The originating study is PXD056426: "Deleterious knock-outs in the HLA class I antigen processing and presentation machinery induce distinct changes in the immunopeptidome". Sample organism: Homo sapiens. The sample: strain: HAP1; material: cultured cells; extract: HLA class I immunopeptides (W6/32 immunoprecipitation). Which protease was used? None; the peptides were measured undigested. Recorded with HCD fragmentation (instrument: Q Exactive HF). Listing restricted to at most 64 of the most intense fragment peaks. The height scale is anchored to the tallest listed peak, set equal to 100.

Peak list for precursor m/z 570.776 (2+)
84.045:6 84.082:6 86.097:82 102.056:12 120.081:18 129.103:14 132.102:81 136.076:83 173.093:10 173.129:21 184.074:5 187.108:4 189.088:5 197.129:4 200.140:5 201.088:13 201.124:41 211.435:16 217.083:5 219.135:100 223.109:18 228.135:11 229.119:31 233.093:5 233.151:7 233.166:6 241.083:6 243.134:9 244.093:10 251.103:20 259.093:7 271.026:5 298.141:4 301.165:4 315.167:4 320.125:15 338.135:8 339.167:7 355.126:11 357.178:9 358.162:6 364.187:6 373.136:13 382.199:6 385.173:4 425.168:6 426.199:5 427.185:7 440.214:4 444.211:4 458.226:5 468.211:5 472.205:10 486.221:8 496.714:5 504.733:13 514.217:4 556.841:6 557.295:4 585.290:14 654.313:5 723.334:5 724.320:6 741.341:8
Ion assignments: 132.10 y1 +L, 219.14 y2 +S, 382.20 y3 +Y, 229.12 b2 +VE, 358.16 b3 +E, 472.21 b4 +N, 585.29 b5 +L, 364.19 y3-H2O, 654.31 b6-H2O, 741.34 b7-H2O, 201.12 a2, 444.21 a4, 557.30 a5, 200.14 internal-NL-CO, 223.11 internal-SY-CO, 228.14 internal-NL, 233.09 internal-SY-H2O, 241.08 internal-EE-H2O, 244.09 internal-EN, 251.10 internal-SY, 259.09 internal-EE, 315.17 internal-NLS, 320.13 internal-SSY-H2O, 338.14 internal-SSY, 339.17 internal-ENL-H2O, 355.13 internal-EEN-H2O, 357.18 internal-ENL, 373.14 internal-EEN, 425.17 internal-SSYS, 486.22 internal-EENL, 84.05 imm. E-H2O, 86.10 imm. L/I, 102.06 imm. E, 136.08 imm. Y
Suggested sequence: VEENLSSYSL
Probability correct: 99%
Other contenders: none found
Elemental formula: C49H77N11O20
Calculated monoisotopic mass: 1139.5346 Da
Share of listed intensity explained: 75%
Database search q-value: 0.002
From protein: Transforming acidic coiled-coil-containing protein 3 (TACC3, Q9Y6A5)
Residues: 182-191
Species: Homo sapiens